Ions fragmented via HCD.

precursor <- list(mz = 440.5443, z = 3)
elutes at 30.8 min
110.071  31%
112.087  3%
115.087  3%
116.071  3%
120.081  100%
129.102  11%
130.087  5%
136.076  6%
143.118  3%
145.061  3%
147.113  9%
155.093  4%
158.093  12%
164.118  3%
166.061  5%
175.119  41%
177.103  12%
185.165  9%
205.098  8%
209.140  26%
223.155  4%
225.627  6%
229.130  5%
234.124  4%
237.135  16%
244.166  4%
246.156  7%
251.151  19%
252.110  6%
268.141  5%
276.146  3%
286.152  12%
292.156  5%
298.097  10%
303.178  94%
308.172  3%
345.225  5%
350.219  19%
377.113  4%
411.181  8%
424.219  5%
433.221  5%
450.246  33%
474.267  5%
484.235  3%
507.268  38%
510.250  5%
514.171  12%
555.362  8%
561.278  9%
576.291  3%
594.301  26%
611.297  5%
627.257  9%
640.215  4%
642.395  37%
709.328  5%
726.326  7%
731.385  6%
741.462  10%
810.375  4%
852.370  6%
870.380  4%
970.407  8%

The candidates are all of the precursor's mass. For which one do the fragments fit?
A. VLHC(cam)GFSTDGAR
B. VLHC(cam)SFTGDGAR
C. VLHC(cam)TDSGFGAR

Best fit: C

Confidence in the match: confident
Peak assignments: 110.071 [imm. H] | 112.087 [imm. R-NH3] | 120.081 [imm. F] | 145.061 [int. SG] | 158.093 [y(1)-NH3] | 175.119 [y(1)] | 177.103 [int. GF-CO] | 185.165 [a(2)] | 205.098 [int. GF] | 223.155 [int. LH-CO] | 225.627 [y(4)++] | 229.130 [y(2)-NH3] | 246.156 [y(2)] | 251.151 [int. LH] | 286.152 [y(3)-NH3] | 298.097 [int. HC(cam)] | 303.178 [y(3)] | 350.219 [b(3)] | 377.113 [int. C(cam)TD] | 411.181 [int. LHC(cam)] | 433.221 [y(4)-NH3] | 450.246 [y(4)] | 507.268 [y(5)] | 510.250 [b(4)] | 514.171 [int. HC(cam)TD] | 576.291 [y(6)-H2O] | 594.301 [y(6)] | 611.297 [b(5)] | 709.328 [y(7)] | 726.326 [b(6)] | 810.375 [y(8)] | 852.370 [b(8)-H2O] | 870.380 [b(8)] | 970.407 [y(9)]